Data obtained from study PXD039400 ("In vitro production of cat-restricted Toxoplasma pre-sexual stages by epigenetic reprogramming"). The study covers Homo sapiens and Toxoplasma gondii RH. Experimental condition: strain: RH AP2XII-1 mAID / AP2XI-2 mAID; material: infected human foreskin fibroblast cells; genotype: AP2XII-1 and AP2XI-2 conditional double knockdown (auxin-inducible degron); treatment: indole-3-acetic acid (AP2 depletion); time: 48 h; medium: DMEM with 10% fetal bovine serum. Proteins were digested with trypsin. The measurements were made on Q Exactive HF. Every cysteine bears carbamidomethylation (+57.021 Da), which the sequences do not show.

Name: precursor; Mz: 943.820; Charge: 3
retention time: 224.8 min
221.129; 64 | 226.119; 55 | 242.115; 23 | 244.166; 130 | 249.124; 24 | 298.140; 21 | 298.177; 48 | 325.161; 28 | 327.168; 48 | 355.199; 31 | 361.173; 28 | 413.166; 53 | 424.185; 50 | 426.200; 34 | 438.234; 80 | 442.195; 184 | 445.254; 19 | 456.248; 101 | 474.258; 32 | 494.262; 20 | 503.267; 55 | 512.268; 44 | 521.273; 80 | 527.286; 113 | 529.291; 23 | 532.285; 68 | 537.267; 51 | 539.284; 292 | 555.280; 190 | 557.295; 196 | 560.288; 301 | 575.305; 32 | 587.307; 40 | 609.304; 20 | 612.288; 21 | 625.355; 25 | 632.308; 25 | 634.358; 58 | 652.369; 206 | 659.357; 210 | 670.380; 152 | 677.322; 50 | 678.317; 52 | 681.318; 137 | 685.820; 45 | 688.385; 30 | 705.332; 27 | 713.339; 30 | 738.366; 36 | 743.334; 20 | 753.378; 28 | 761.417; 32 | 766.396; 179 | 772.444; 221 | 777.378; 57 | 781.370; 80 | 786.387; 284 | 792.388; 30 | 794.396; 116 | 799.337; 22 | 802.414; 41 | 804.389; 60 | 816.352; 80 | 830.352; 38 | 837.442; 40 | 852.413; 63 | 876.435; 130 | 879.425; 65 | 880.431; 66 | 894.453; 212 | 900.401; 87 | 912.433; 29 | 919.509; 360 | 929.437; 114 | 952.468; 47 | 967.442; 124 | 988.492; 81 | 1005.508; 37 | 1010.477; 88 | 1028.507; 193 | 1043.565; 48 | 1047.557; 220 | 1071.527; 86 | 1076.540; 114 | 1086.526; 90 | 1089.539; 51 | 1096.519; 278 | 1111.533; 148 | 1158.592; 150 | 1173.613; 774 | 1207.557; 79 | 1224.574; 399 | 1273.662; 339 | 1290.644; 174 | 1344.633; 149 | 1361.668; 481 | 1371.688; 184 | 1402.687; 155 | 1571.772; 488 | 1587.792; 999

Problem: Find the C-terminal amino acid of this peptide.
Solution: The residue is lysine (K).

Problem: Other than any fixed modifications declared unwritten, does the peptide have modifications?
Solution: None.

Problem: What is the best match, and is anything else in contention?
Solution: TSATLTIPQTDLPEADQQFLVGCVPK - almost certain, 99%

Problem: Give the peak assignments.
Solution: 244.166 -> y2 | 503.267 -> y4 | 560.288 -> y5 | 659.357 -> y6 | 772.444 -> y7 | 919.509 -> y8 | 1047.557 -> y9 | 1290.644 -> y11 | 1587.792 -> y14 | 794.396 -> y14^2+ | 1071.527 -> y19^2+ | 361.173 -> b4 | 474.258 -> b5 | 575.305 -> b6 | 688.385 -> b7 | 1158.592 -> y10-NH3 | 242.115 -> b3-H2O | 456.248 -> b5-H2O | 557.295 -> b6-H2O | 670.380 -> b7-H2O | 298.140 -> int PEA | 327.168 -> int PQT | 413.166 -> int PEAD | 442.195 -> int PQTD | 555.280 -> int PQTDL

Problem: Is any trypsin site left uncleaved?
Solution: No missed cleavages.

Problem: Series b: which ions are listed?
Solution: b4, b5, b6 and b7.

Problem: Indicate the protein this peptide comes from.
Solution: SAG-related sequence SRS16C (TGRH88_006930, O15713, Toxoplasma gondii), residues 307 to 332.